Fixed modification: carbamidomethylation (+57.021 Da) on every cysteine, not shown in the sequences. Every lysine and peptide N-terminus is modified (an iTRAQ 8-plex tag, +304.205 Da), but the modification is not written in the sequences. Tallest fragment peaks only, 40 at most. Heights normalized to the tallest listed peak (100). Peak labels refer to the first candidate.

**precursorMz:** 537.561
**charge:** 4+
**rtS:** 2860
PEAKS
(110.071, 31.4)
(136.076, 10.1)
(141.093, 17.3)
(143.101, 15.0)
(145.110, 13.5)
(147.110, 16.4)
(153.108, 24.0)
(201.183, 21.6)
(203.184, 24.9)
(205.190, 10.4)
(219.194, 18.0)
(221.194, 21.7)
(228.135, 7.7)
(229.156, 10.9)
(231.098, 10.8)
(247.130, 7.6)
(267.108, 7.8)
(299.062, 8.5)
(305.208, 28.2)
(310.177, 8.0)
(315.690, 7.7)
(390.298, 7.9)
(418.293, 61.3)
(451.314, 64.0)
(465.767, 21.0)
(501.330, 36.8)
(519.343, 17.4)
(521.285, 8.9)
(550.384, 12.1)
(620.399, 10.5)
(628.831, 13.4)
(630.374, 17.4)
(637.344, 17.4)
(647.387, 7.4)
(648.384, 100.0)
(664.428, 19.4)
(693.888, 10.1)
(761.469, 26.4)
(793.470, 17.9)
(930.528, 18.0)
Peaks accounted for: 451.314 y1 +K, 550.384 y2 +V, 664.428 y3 +N, 793.470 y4 +E, 930.528 y5 +H, 465.767 y5²⁺, 637.344 y8²⁺ +NTQ, 693.888 y9²⁺ +I, 418.293 b1 +L, 519.343 b2 +T, 648.384 b3 +E, 761.469 b4 +I, 521.285 y6-NH3²⁺, 628.831 y8-NH3²⁺, 501.330 b2-H2O, 630.374 b3-H2O, 390.298 a1, 228.135 internal-IN, 231.098 internal-TE, 267.108 internal-HE, 110.071 immonium H
Leading candidate: LTEIINTQHENVK (confident)
Mods: only the fixed ones
Chemical formula: C80[13C]14H159N25[15N]2O29
Theoretical neutral mass: 2146.2207 Da
Share of listed intensity explained: 65%
Bond coverage: 10 of 12
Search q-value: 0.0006
Measured neutral mass: 2146.215 Da
Order not shown by the fragments: N6-Q8

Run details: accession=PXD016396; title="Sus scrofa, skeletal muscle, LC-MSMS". The origin of the sample is Sus scrofa domesticus. The sample: run type: fraction series; strain: Duroc x Landrace x Large White crossbred; material: longissimus dorsi skeletal muscle; multiplexed diets: control (1.31% lysine), lysine deficiency (0.83% lysine), lysine rescue, pooled reference; fraction: 14. The digesting enzyme was trypsin. Instrument and fragmentation method: Orbitrap Fusion, HCD.